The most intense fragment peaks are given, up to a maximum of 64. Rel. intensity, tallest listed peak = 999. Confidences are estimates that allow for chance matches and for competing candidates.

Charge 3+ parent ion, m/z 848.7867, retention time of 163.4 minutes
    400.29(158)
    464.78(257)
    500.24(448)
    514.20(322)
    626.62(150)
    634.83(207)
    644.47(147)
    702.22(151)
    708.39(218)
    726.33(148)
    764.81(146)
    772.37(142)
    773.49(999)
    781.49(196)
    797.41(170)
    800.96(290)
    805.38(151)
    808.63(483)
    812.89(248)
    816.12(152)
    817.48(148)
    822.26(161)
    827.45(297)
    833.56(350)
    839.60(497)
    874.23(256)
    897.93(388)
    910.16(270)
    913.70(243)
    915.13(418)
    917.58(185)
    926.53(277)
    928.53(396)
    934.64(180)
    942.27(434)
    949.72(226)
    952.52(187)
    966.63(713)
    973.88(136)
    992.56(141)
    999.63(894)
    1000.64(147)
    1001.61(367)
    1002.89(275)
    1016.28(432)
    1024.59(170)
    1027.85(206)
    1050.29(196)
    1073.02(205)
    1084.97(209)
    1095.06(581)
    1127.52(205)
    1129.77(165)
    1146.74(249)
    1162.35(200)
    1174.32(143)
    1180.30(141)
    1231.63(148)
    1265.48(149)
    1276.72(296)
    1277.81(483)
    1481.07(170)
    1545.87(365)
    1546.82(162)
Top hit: [TMT6plex]-LISTHFAPGDFQGFALVNPQR [99%]
PTMs: a TMT 6/10/11-plex tag on the N-terminus
Molecular formula: C115[13C]4H179N30[15N]O31
Monoisotopic mass: 2543.3488 Da
Share of listed intensity explained: 48%
Backbone bonds with an ion: 13 of 20
Protein: Basement membrane-specific heparan sulfate proteoglycan core protein (HSPG2, P98160)
Protein's organism: Homo sapiens
Order not fixed by the main ion series: L1-T4, P8-D10, P19-R21
Assignments: {"773.49": "y14++", "999.63": "b7", "966.63": "b16++", "500.24": "b7++", "1016.28": "b17++", "928.53": "b6", "1001.61": "y9", "1545.87": "y14", "514.20": "y4", "1276.72": "y11", "800.96": "b13++", "926.53": "y8-H2O", "910.16": "b15++", "464.78": "b6++", "708.39": "b11++ or y6-H2O", "634.83": "b10++", "1073.02": "b18++", "781.49": "b5", "797.41": "y7", "1129.77": "y10", "1546.82": "y14 13C", "400.29": "y3", "726.33": "y6", "1000.64": "b7 13C", "644.47": "b4", "772.37": "b12++", "992.56": "y18-H2O++"}

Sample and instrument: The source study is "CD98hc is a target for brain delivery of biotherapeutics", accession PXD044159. Sample source (organism): Homo sapiens. The sample was digested using trypsin. Acquired on Orbitrap Fusion with CID. Fragment m/z values are accurate only to about 0.5.